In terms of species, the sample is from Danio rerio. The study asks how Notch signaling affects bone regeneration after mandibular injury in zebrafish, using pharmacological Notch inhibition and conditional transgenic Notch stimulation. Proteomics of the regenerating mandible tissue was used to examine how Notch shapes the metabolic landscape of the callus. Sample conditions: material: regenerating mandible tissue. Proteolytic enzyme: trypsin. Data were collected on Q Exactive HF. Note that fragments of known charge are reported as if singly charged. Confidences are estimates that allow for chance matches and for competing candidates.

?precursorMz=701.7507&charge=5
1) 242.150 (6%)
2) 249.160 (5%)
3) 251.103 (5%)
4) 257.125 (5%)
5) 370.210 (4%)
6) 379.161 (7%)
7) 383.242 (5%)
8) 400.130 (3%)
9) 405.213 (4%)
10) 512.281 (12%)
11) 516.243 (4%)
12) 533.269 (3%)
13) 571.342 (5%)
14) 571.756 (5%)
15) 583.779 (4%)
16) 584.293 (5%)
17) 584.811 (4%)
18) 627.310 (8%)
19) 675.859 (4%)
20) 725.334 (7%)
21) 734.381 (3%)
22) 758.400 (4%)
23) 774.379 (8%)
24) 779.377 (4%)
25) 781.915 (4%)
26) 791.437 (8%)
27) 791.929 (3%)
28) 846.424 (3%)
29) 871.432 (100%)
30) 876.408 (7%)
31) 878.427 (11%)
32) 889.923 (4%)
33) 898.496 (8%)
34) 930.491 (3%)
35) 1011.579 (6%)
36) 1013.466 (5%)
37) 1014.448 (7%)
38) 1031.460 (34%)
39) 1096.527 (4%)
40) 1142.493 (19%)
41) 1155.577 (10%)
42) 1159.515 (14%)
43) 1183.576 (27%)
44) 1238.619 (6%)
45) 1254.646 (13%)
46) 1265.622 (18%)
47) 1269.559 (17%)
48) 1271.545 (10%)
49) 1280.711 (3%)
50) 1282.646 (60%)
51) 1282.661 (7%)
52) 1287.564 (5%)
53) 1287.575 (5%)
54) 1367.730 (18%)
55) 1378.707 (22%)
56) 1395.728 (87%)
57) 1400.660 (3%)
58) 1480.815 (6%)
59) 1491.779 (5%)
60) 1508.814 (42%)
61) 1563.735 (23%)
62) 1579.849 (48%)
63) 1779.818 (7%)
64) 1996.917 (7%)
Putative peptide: (cam)-DLGEEHFKGLVLIAFSQYLQQC(cam)PFDEHVK
Reliability: toss-up, 55%
Alternative assignments: DLGEEHFK(cam)GLVLIAFSQYLQQC(cam)PFDEHVK, long shot, 10%; something unlisted, long shot, 35%
The fragments leave the site open.
Precursor neutral mass: 3503.717 Da
Ions assigned (first sequence): {"internal LQ": 242.15, "internal QQ": 257.13, "internal LQQ": 370.21, "internal SQY": 379.16, "y3": 383.24, "internal QYL": 405.21, "y4": 512.28, "y8++": 516.24, "internal QYLQ": 533.27, "y9-NH3++": 571.76, "b10-NH3++": 583.78, "y5": 627.31, "y6": 774.38, "b14-NH3++": 781.92, "y7": 871.43, "y14++": 889.92, "b8": 1013.47, "y8-NH3": 1014.45, "y8": 1031.46, "y9-NH3": 1142.49, "a10": 1155.58, "y9": 1159.52, "b10": 1183.58, "a11": 1254.65, "b11-NH3": 1265.62, "y10-H2O": 1269.56, "b11": 1282.65, "y10": 1287.58, "a12": 1367.73, "b12-NH3": 1378.71, "b12": 1395.73, "y11": 1400.66, "a13": 1480.82, "b13-NH3": 1491.78, "b13": 1508.81, "y12": 1563.74, "b14": 1579.85, "y16": 1996.92}